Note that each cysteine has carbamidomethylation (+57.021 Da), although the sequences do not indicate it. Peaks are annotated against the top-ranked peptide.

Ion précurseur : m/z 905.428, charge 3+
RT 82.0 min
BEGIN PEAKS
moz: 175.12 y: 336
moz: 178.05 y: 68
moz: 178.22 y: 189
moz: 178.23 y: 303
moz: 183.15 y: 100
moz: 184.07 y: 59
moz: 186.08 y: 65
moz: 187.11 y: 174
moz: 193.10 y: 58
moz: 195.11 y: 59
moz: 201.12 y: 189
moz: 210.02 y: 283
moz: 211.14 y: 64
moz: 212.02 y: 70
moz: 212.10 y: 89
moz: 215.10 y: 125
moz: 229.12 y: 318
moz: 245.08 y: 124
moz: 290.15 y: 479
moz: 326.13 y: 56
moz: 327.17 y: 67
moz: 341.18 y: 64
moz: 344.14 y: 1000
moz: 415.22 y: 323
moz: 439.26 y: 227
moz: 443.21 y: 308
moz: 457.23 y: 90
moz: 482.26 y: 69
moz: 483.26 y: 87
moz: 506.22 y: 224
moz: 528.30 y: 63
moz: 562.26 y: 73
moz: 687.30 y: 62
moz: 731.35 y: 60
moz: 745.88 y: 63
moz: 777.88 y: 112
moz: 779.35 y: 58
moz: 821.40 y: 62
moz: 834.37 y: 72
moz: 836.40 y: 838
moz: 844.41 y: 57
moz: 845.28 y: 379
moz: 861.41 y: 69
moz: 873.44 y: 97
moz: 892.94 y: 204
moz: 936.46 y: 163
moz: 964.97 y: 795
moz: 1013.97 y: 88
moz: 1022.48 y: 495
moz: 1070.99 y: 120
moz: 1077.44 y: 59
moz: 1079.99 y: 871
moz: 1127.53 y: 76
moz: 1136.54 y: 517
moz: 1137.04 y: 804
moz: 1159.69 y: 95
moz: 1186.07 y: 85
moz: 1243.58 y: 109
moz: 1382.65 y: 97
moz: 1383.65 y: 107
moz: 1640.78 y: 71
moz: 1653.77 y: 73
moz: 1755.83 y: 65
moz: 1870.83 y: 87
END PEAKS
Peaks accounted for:
y1 +R 175.12
y2 +D 290.15
y4 +TD 506.22
y7 +RGD 834.37
y15^2+ 836.40
y16^2+ +L 892.94
y17^2+ +S 936.46
y18^2+ +G 964.97
y19^2+ +D 1022.48
y20^2+ +D 1079.99
y21^2+ +I 1136.54
y22^2+ +V 1186.07
y23^2+ +D 1243.58
b2 +VE 229.12
b3 +D 344.14
b4 +V 443.21
y14-NH3^2+ 779.35
y15-H2O 1653.77
y19-NH3^2+ 1013.97
y20-H2O^2+ 1070.99
y21-H2O^2+ 1127.53
b3-H2O 326.13
a2 201.12
a4 415.22
internal LP-CO 183.15
internal DV-CO 187.11
internal LP 211.14
internal PN 212.10
internal DV 215.10
internal ED 245.08
internal EDVI 457.23
y21^2+ isotope 1137.04
Candidate: VEDVIDDGSLPNPLLSTDRGDTDDR
Match probability: 0.99
Alternative assignments: nothing close
Mods: none | Chemical formula: C111H180N32O47 | Cleavages seen: 13 of 24 | Neutral mass: 2713.262 Da | Order not shown by the fragments: V1-E2, P11-D18, R19-D21, T22-D23

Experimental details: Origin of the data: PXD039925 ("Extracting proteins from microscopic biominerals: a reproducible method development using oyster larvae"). This one is from Magallana hongkongensis. Sample details: material: larval shell; time: larva. The sample was digested using trypsin. Fragmentation by HCD; spectra measured on Orbitrap Fusion Lumos.